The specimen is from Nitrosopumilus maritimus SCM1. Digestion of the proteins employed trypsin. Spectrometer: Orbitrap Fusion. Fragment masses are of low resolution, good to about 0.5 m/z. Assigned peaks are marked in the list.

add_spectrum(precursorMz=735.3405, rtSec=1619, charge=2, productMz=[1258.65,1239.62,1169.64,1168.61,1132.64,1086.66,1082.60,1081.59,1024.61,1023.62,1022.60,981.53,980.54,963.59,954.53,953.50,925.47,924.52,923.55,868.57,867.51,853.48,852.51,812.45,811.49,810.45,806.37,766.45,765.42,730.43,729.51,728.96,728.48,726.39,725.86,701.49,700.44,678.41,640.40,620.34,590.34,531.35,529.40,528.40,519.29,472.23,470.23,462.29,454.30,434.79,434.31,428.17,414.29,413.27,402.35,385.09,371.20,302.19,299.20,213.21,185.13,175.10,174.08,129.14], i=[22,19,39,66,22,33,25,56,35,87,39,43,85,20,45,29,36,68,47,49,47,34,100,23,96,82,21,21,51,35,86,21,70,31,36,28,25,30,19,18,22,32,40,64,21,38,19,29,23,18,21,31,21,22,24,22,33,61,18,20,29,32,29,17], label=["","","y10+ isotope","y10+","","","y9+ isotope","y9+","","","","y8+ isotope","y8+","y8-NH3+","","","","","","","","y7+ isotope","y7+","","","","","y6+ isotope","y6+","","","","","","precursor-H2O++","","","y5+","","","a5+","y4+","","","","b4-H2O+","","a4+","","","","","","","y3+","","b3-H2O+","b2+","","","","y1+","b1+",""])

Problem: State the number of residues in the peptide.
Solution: Residues: 12.

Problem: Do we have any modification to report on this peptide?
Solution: Yes. On the peptide: acetylation on the N-terminus.

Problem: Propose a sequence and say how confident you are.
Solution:
* (+42.01)-MQSTQSSFENLR | almost certain